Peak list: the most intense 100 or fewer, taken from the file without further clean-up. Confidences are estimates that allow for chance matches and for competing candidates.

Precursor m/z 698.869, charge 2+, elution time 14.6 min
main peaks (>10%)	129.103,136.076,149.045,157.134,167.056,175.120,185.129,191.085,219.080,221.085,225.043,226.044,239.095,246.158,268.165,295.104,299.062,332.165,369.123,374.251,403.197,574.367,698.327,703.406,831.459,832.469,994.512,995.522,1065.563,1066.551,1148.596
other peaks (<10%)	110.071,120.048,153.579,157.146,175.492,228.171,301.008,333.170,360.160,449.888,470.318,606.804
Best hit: ALM(ox)AYQESLKAR (confidence 99%)
Modifications: oxidation on M3; Formula: C60H101N17O19S; Matched intensity: 44%; Bond coverage: 9 of 11; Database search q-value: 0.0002; Source protein: Putative Peptidyl-prolyl cis-trans isomerase D (NITMOv2_0866, A0A0K2G8J9); Protein positions: 211-222; Species: Nitrospira moscoviensis; Precursor neutral mass: 1395.723 Da
Ion assignments: 136.076 [imm Y] | 157.134 [a2] | 175.120 [y1] | 185.129 [b2] | 246.158 [y2] | 268.165 [b3-CH4SO] | 332.165 [b3] | 333.170 [b3 isotope] | 374.251 [y3] | 403.197 [b4] | 574.367 [y5] | 606.804 [y10(2+)] | 703.406 [y6] | 831.459 [y7] | 832.469 [y7 isotope] | 994.512 [y8] | 995.522 [y8 isotope] | 1065.563 [y9] | 1148.596 [y10-CH4SO]

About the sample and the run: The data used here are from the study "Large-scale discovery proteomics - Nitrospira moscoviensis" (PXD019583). Taxon: Nitrospira moscoviensis. Experimental condition: strain: M-1; genome: NZ_CP011801.1; material: cells; medium: NOB mineral salts medium with nitrite; setting: membrane bioreactor, steady state; extract: membrane protein fraction (DDM solubilised). Enzymatic digestion was performed using trypsin. For these measurements the instrument was Q Exactive.